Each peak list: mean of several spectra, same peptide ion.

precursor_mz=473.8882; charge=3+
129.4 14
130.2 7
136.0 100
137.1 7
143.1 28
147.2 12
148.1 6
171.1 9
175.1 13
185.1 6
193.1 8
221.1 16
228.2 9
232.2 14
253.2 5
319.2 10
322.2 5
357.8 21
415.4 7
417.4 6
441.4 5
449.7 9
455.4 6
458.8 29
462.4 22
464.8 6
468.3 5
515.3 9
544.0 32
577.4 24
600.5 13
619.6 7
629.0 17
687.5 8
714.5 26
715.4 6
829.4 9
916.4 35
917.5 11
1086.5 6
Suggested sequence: YGLGISDHDTEGR
Probability: 99%
Monoisotopic mass: 1418.6426 Da
Share of listed intensity explained: 72%
Explained peaks: 136.0 = immonium Y, 916.4 = y8, 544.0 = y10(2+), 458.8 = y8(2+), 714.5 = y6, 577.4 = y5, 462.4 = y4, 357.8 = y6(2+), 629.0 = y12(2+), 221.1 = b2, 232.2 = y2, 600.5 = y11(2+), 175.1 = y1, 917.5 = y8 iso1, 449.7 = y8-H2O(2+), 829.4 = y7, 515.3 = y9(2+), 193.1 = a2, 415.4 = y7(2+), 1086.5 = y10, 715.4 = y6 iso1

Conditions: The sample was taken from Zea mays. Fragmentation was done with HCD. Fragment masses are of low resolution, good to about 0.5 m/z.